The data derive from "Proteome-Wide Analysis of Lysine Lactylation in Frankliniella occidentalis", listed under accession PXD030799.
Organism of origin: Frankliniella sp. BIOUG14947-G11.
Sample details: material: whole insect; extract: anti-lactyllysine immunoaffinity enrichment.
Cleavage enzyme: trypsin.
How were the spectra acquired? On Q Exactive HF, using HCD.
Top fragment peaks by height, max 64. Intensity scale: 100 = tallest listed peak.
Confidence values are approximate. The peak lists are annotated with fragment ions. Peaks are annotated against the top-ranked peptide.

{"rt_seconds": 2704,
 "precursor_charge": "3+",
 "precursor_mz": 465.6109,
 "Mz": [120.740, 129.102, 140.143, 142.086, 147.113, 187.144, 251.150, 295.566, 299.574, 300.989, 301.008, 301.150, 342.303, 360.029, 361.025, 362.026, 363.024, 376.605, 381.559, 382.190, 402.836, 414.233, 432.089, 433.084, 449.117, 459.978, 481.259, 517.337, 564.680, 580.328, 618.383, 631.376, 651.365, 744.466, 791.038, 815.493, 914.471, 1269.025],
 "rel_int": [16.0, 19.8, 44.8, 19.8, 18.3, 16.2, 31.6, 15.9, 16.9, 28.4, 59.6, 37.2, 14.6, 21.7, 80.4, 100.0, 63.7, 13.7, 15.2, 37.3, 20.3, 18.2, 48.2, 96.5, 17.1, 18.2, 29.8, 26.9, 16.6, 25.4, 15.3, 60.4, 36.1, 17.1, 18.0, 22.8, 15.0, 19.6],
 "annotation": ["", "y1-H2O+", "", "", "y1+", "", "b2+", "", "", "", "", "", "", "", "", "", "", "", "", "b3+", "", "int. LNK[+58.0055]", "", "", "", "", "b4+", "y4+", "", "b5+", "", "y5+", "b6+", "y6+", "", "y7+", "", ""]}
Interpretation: LHMVVALNK[+58.0055]LAK
Certainty: 70%
Precursor neutral mass: 1393.811 Da